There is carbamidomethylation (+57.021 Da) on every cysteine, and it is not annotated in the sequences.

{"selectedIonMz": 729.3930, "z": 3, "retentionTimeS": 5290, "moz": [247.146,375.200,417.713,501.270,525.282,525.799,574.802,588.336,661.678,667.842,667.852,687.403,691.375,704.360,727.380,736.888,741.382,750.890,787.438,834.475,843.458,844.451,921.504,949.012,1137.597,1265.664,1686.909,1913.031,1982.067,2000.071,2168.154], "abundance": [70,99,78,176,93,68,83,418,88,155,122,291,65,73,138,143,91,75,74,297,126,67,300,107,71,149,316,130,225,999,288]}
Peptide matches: {"SVSNIPHAFAIQSFVGELAAK": "90%"}
Precursor error: +1.8 ppm | Backbone bonds with an ion: 8 of 20 | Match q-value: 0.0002
Matched peaks: 247.146 [internal-FV] | 501.270 [b5] | 525.282 [y10++] | 588.336 [y6] | 667.842 [b13-H2O++] | 687.403 [y7] | 741.382 [b14-H2O++] | 834.475 [y8] | 843.458 [y16++] | 921.504 [y9] | 1137.597 [b11] | 1265.664 [b12] | 1913.031 [y18] | 1982.067 [y19-H2O] | 2000.071 [y19]

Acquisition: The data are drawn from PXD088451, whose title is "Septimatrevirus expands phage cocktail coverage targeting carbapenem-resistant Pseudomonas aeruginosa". The protein sample was treated with trypsin for digestion. Data acquired on timsTOF HT.